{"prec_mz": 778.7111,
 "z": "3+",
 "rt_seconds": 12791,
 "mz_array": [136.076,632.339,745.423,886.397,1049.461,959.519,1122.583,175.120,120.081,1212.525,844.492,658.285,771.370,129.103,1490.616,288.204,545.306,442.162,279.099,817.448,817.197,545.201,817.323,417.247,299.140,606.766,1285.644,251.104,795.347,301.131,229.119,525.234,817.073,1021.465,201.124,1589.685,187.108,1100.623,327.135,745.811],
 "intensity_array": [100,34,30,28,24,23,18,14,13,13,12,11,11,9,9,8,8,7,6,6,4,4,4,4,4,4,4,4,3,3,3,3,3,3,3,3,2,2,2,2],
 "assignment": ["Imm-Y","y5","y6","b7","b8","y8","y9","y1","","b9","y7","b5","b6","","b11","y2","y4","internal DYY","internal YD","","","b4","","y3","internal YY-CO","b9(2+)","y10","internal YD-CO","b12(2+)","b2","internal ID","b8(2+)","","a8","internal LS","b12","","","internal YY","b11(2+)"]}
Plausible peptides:
1) HYDELIDYYYDVLSQEIR (0.99)
Modified residues: none
Chemical formula: C107H152N24O35
Monoisotopic mass: 2333.0852 Da
Matched intensity: 90%
Cleavages seen: 15 of 17
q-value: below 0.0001
Species: Bombyx mori
Measured neutral mass: 2333.111 Da

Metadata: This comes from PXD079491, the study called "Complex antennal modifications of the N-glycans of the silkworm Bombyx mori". This one is from Bombyx mori. Experimental condition: extract: HILIC glycopeptide enrichment, trypsin in-solution digest. Cleavage enzyme: trypsin. Acquired on Q Exactive HF with HCD.